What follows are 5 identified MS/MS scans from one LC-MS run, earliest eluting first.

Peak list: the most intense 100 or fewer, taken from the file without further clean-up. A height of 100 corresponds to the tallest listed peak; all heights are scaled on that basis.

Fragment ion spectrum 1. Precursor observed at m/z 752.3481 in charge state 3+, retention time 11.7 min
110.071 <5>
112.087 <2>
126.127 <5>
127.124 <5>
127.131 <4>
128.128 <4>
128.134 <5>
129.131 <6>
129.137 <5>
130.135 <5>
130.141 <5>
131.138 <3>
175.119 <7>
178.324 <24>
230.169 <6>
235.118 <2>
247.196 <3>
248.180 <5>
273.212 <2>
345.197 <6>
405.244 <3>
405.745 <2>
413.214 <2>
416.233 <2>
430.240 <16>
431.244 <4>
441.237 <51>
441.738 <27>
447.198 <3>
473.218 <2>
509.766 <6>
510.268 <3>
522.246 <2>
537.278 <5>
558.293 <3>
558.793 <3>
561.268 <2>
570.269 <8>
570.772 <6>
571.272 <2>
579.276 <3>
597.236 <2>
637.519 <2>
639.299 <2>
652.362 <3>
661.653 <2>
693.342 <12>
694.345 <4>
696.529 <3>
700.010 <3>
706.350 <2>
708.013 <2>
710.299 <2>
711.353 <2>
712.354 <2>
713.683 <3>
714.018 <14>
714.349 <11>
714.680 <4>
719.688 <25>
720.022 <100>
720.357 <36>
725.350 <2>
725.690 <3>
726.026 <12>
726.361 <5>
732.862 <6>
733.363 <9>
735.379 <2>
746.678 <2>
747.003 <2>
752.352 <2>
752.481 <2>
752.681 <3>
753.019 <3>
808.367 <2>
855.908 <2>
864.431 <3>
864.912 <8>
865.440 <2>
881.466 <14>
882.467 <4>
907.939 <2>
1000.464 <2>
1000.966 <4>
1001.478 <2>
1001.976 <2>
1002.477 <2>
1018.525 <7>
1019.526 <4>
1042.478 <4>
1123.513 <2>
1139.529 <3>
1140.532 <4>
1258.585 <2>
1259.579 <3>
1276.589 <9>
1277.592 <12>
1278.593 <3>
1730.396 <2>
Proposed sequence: [TMT6plex]-DAPRPDHPPHDGHS[Phospho]PASR
Probability: 0.99
Theoretical neutral mass: 2254.0232 Da; Protein match: pre-mRNA 3' end processing protein WDR33 (Wdr33, Q8K4P0); Location: 1191-1208; Species: Mus musculus; Observed mass: 2254.022 Da
What each peak is: [(175.119, "y1"), (430.240, "y4"), (597.236, "y5"), (345.197, "b1"), (416.233, "b2"), (881.466, "b6"), (441.237, "b6 2+"), (1018.525, "b7"), (509.766, "b7 2+"), (558.293, "b8 2+"), (732.862, "b11 2+"), (413.214, "y4-NH3"), (693.342, "y7-H3PO4"), (808.367, "y8-H3PO4"), (473.218, "y9-H3PO4 2+"), (1042.478, "y10-H3PO4"), (1139.529, "y11-H3PO4"), (570.269, "y11-H3PO4 2+"), (1276.589, "y12-H3PO4"), (652.362, "b4-NH3"), (719.688, "p-H3PO4 3+"), (746.678, "p-NH3 3+"), (447.198, "int PDHP"), (110.071, "H immonium"), (112.087, "R-NH3 immonium"), (230.169, "whole tag"), (126.127, "reporter"), (127.124, "reporter"), (127.131, "reporter"), (128.128, "reporter"), (128.134, "reporter"), (129.131, "reporter"), (129.137, "reporter"), (130.135, "reporter"), (130.141, "reporter"), (131.138, "reporter"), (431.244, "y4 13C"), (441.738, "b6 2+ 13C"), (510.268, "b7 2+ 13C"), (558.793, "b8 2+ 13C"), (570.772, "y11-H3PO4 2+ 13C"), (571.272, "y11-H3PO4 2+ 13C2"), (694.345, "y7-H3PO4 13C"), (733.363, "b11 2+ 13C"), (882.467, "b6 13C"), (1019.526, "b7 13C"), (1140.532, "y11-H3PO4 13C"), (1277.592, "y12-H3PO4 13C"), (1278.593, "y12-H3PO4 13C2")]

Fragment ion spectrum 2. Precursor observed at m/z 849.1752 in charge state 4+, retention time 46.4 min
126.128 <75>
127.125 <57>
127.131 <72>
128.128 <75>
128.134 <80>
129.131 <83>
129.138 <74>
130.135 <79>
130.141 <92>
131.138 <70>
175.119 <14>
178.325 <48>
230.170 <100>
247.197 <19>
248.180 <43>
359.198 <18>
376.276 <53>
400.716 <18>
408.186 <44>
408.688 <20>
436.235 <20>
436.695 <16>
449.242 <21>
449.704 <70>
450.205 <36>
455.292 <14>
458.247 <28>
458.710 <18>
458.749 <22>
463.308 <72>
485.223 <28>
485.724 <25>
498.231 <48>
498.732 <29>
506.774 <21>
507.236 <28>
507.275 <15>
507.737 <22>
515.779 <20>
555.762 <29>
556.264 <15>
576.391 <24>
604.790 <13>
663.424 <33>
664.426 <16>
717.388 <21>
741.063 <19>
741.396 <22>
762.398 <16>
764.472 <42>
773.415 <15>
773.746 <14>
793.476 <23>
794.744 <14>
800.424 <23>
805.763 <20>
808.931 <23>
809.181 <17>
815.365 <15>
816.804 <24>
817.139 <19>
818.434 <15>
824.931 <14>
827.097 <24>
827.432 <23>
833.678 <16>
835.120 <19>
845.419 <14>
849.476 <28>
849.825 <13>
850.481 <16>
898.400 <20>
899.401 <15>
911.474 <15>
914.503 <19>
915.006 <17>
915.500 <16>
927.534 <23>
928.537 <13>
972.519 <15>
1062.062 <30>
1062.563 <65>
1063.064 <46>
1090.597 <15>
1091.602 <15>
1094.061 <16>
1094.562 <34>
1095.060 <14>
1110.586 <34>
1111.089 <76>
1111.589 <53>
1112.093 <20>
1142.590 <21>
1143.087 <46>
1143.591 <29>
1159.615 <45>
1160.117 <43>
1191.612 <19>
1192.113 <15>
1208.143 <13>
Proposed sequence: [TMT6plex]-RS[Phospho]FDTPPPPM[Oxidation]DEK[TMT6plex]HNYYTSISK[TMT6plex]
Probability: 0.99
Theoretical neutral mass: 3392.6721 Da; Protein match: Phosphoglycerate mutase 2 (Pgam2, O70250); Location: 117-138; Species: Mus musculus; Observed mass: 3392.672 Da
What each peak is: [(376.276, "y1"), (463.308, "y2"), (576.391, "y3"), (663.424, "y4"), (764.472, "y5"), (927.534, "y6"), (1090.597, "y7"), (914.503, "y11 2+"), (1094.061, "y14 2+"), (1142.590, "y15 2+"), (815.365, "b4"), (408.186, "b4 2+"), (458.710, "b5 2+"), (507.236, "b6 2+"), (555.762, "b7 2+"), (1062.062, "y14-CH4SO 2+"), (1110.586, "y15-CH4SO 2+"), (455.292, "b2-H3PO4"), (717.388, "b4-H3PO4"), (359.198, "b4-H3PO4 2+"), (818.434, "b5-H3PO4"), (898.400, "b5-H2O"), (449.704, "b5-H2O 2+"), (458.247, "b6-H3PO4 2+"), (498.231, "b6-H2O 2+"), (506.774, "b7-H3PO4 2+"), (230.170, "whole tag"), (126.128, "reporter"), (127.125, "reporter"), (127.131, "reporter"), (128.128, "reporter"), (128.134, "reporter"), (129.131, "reporter"), (129.138, "reporter"), (130.135, "reporter"), (130.141, "reporter"), (131.138, "reporter"), (408.688, "b4 2+ 13C"), (450.205, "b5-H2O 2+ 13C"), (458.749, "b6-H3PO4 2+ 13C"), (498.732, "b6-H2O 2+ 13C"), (507.275, "b7-H3PO4 2+ 13C"), (507.737, "b6 2+ 13C"), (556.264, "b7 2+ 13C"), (664.426, "y4 13C"), (899.401, "b5-H2O 13C"), (915.006, "y11 2+ 13C"), (915.500, "y11 2+ 13C2"), (928.537, "y6 13C"), (1062.563, "y14-CH4SO 2+ 13C"), (1063.064, "y14-CH4SO 2+ 13C2"), (1091.602, "y7 13C"), (1094.562, "y14 2+ 13C"), (1095.060, "y14 2+ 13C2"), (1111.089, "y15-CH4SO 2+ 13C"), (1111.589, "y15-CH4SO 2+ 13C2"), (1112.093, "y15-CH4SO 2+ 13C3"), (1143.087, "y15 2+ 13C"), (1143.591, "y15 2+ 13C2")]

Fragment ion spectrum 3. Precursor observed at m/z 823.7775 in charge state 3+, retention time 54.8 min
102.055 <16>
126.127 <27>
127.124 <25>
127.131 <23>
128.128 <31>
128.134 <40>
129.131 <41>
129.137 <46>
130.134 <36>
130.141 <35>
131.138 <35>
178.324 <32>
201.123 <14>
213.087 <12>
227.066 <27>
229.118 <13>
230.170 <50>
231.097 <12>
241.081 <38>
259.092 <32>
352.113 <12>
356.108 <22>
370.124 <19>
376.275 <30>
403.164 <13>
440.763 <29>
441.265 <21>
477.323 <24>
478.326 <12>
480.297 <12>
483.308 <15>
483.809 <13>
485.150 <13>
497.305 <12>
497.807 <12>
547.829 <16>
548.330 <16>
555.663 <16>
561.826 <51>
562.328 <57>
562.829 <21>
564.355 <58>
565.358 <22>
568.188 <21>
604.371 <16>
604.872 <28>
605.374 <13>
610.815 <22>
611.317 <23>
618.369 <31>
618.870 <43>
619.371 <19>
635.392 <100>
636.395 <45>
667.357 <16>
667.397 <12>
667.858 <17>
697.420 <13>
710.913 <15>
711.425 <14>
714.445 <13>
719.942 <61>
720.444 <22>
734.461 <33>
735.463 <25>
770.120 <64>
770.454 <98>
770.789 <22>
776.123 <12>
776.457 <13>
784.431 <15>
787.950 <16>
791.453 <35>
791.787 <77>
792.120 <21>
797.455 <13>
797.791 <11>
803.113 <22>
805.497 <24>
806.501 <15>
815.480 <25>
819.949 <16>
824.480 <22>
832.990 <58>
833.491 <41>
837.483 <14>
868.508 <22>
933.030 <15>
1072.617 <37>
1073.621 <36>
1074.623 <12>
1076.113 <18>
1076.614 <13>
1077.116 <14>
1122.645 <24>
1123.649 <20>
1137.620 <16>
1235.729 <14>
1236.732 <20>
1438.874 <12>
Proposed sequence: [TMT6plex]-LSRQPS[Phospho]IELPSM[Oxidation]AVASTK[TMT6plex]
Probability: 0.99
Theoretical neutral mass: 2468.3116 Da; Protein match: Lymphocyte-specific protein 1 (Lsp1, P19973); Location: 238-255; Species: Mus musculus; Observed mass: 2468.311 Da
What each peak is: [(376.275, "y1"), (477.323, "y2"), (564.355, "y3"), (635.392, "y4"), (734.461, "y5"), (805.497, "y6"), (714.445, "b4"), (610.815, "b8 2+"), (667.357, "b9 2+"), (618.369, "y4-NH3"), (1072.617, "y9-CH4SO"), (697.420, "b4-NH3"), (440.763, "b6-H3PO4 2+"), (497.305, "b7-H3PO4 2+"), (1122.645, "b8-H3PO4"), (561.826, "b8-H3PO4 2+"), (1235.729, "b9-H3PO4"), (403.164, "int PSM[Oxidation]A"), (102.055, "E immonium"), (230.170, "whole tag"), (126.127, "reporter"), (127.124, "reporter"), (127.131, "reporter"), (128.128, "reporter"), (128.134, "reporter"), (129.131, "reporter"), (129.137, "reporter"), (130.134, "reporter"), (130.141, "reporter"), (131.138, "reporter"), (441.265, "b6-H3PO4 2+ 13C"), (478.326, "y2 13C"), (497.807, "b7-H3PO4 2+ 13C"), (562.328, "b8-H3PO4 2+ 13C"), (562.829, "b8-H3PO4 2+ 13C2"), (565.358, "y3 13C"), (611.317, "b8 2+ 13C"), (619.371, "y4-NH3 13C"), (636.395, "y4 13C"), (667.858, "b9 2+ 13C"), (735.463, "y5 13C"), (806.501, "y6 13C"), (1073.621, "y9-CH4SO 13C"), (1074.623, "y9-CH4SO 13C2"), (1123.649, "b8-H3PO4 13C"), (1236.732, "b9-H3PO4 13C")]

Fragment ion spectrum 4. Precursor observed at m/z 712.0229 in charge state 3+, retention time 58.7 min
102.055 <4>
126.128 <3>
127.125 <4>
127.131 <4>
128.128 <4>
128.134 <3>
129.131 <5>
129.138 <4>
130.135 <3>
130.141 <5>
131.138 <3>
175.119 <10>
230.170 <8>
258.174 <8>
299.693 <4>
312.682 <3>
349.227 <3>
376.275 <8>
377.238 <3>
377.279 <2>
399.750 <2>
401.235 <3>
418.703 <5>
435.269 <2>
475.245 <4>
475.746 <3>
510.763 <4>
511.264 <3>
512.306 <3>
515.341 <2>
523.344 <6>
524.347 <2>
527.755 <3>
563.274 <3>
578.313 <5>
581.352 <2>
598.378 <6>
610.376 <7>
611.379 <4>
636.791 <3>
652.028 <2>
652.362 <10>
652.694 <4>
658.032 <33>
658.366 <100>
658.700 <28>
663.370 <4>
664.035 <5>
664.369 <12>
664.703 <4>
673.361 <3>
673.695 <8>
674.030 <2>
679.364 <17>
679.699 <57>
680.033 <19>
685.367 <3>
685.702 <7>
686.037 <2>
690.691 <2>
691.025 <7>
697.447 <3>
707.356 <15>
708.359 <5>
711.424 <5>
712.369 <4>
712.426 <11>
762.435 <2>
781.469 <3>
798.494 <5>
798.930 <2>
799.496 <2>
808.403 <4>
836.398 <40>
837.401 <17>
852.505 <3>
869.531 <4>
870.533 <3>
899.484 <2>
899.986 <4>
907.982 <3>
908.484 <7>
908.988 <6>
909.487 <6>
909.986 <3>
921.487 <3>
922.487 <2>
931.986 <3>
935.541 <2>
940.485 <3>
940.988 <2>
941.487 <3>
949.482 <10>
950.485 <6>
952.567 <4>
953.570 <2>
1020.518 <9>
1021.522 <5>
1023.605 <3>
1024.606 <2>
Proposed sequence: [TMT6plex]-FSNEEIAM[Oxidation]ATVT[Phospho]ALRR
Probability: 0.99
Theoretical neutral mass: 2133.0492 Da; Observed mass: 2133.047 Da
What each peak is: [(175.119, "y1"), (515.341, "y4"), (258.174, "y4 2+"), (377.238, "b1"), (578.313, "b3"), (707.356, "b4"), (836.398, "b5"), (949.482, "b6"), (1020.518, "b7"), (598.378, "y5-H3PO4"), (299.693, "y5-H3PO4 2+"), (697.447, "y6-H3PO4"), (349.227, "y6-H3PO4 2+"), (798.494, "y7-H3PO4"), (399.750, "y7-H3PO4 2+"), (869.531, "y8-H3PO4"), (435.269, "y8-H3PO4 2+"), (808.403, "a5"), (921.487, "a6"), (679.364, "p-H3PO4 3+"), (690.691, "p-CH4SO 3+"), (102.055, "E immonium"), (230.170, "whole tag"), (126.128, "reporter"), (127.125, "reporter"), (127.131, "reporter"), (128.128, "reporter"), (128.134, "reporter"), (129.131, "reporter"), (129.138, "reporter"), (130.135, "reporter"), (130.141, "reporter"), (131.138, "reporter"), (708.359, "b4 13C"), (799.496, "y7-H3PO4 13C"), (837.401, "b5 13C"), (870.533, "y8-H3PO4 13C"), (922.487, "a6 13C"), (950.485, "b6 13C"), (1021.522, "b7 13C")]

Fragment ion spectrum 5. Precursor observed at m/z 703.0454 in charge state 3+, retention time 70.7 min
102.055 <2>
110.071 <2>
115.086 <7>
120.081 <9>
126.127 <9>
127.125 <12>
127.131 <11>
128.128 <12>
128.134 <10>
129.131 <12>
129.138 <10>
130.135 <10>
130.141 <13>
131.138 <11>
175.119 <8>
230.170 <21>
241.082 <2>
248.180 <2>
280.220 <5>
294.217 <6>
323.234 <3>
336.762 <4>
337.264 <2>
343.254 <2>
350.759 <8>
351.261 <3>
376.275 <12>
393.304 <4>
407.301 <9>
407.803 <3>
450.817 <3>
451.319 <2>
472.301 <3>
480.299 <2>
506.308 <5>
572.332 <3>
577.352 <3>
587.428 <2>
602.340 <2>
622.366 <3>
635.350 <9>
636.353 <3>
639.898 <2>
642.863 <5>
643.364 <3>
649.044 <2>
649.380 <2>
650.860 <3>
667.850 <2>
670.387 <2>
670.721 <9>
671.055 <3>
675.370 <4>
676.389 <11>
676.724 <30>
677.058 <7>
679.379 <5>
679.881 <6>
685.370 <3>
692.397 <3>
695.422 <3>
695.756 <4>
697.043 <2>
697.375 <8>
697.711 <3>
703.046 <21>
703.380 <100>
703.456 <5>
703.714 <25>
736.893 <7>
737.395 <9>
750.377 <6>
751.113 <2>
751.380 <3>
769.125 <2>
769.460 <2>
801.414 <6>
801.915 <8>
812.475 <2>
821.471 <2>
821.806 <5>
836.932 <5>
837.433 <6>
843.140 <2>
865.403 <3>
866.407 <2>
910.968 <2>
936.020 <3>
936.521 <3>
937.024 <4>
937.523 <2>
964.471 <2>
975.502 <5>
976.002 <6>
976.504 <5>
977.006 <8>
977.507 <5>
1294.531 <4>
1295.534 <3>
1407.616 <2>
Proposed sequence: [TMT6plex]-K[TMT6plex]LLSY[Phospho]VDDEAFIR
Probability: 0.99
Theoretical neutral mass: 2106.1168 Da; Observed mass: 2106.114 Da
What each peak is: [(175.119, "y1"), (506.308, "y4"), (635.350, "y5"), (750.377, "y6"), (865.403, "y7"), (964.471, "y8"), (1294.531, "y10"), (1407.616, "y11"), (587.428, "b1"), (294.217, "b1 2+"), (350.759, "b2 2+"), (407.301, "b3 2+"), (450.817, "b4 2+"), (572.332, "b5 2+"), (679.379, "b7 2+"), (736.893, "b8 2+"), (801.414, "b9 2+"), (836.932, "b10 2+"), (670.387, "p-H3PO4 3+"), (697.043, "p-H2O 3+"), (697.375, "p-NH3 3+"), (703.046, "p 3+"), (102.055, "E immonium"), (120.081, "F immonium"), (230.170, "whole tag"), (126.127, "reporter"), (127.125, "reporter"), (127.131, "reporter"), (128.128, "reporter"), (128.134, "reporter"), (129.131, "reporter"), (129.138, "reporter"), (130.135, "reporter"), (130.141, "reporter"), (131.138, "reporter"), (351.261, "b2 2+ 13C"), (407.803, "b3 2+ 13C"), (451.319, "b4 2+ 13C"), (636.353, "y5 13C"), (679.881, "b7 2+ 13C"), (697.711, "p-NH3 3+ 13C"), (737.395, "b8 2+ 13C"), (751.380, "y6 13C"), (801.915, "b9 2+ 13C"), (837.433, "b10 2+ 13C"), (866.407, "y7 13C"), (1295.534, "y10 13C")]

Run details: Organism(s): Mus musculus. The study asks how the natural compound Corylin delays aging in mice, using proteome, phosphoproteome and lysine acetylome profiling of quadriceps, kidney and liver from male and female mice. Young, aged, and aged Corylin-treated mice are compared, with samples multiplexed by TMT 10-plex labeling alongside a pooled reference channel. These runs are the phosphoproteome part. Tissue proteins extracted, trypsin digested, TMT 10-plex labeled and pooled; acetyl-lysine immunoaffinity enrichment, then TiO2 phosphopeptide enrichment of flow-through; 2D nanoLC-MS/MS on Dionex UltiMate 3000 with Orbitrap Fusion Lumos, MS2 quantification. Experimental condition: strain: C57BL/6J; material: quadriceps muscle; extract: TiO2 phosphopeptide enrichment (acetyl-lysine flow-through); sex: female; mixed groups: young, aged, aged + Corylin, pooled reference. Proteins were cut into peptides with trypsin. MS used: Orbitrap Fusion Lumos.